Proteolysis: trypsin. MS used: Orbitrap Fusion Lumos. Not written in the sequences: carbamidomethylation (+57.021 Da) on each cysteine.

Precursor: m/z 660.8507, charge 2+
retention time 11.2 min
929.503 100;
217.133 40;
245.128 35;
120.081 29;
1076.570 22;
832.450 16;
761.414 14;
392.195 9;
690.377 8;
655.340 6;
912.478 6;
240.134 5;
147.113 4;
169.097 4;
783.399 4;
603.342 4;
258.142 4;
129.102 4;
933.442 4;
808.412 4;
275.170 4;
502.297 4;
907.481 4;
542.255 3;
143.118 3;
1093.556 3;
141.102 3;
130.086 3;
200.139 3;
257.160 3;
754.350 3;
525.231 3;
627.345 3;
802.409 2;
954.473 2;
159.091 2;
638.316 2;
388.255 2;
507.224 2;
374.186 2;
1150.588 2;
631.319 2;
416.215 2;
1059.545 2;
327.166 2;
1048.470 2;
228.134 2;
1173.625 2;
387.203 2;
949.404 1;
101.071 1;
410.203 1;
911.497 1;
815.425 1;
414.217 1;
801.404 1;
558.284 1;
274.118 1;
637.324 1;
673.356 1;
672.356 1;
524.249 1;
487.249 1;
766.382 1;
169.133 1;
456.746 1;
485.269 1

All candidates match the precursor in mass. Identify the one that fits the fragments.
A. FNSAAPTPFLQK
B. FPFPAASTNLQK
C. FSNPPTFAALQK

FPFPAASTNLQK, listed as B.

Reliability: very strong, 99%
Peaks accounted for:
- 101.071: immonium Q
- 120.081: immonium F
- 129.102: y1-H2O
- 130.086: y1-NH3
- 141.102: internal PA-CO
- 147.113: y1
- 169.097: internal PA
- 200.139: internal NL-CO
- 217.133: a2
- 228.134: internal NL
- 240.134: internal PAA
- 245.128: b2
- 257.160: y2-H2O
- 258.142: y2-NH3
- 275.170: y2
- 327.166: internal PAAS
- 374.186: b3-H2O
- 387.203: internal FPAA
- 388.255: y3
- 392.195: b3
- 416.215: internal STNL
- 456.746: y9-NH3(2+)
- 485.269: y4-NH3
- 502.297: y4
- 542.255: internal PAASTN
- 603.342: y5
- 631.319: b6
- 673.356: y6-NH3
- 690.377: y6
- 761.414: y7
- 815.425: y8-NH3
- 832.450: y8
- 911.497: y9-H2O
- 912.478: y9-NH3
- 929.503: y9
- 933.442: b9
- 1059.545: y10-NH3
- 1076.570: y10
- 1173.625: y11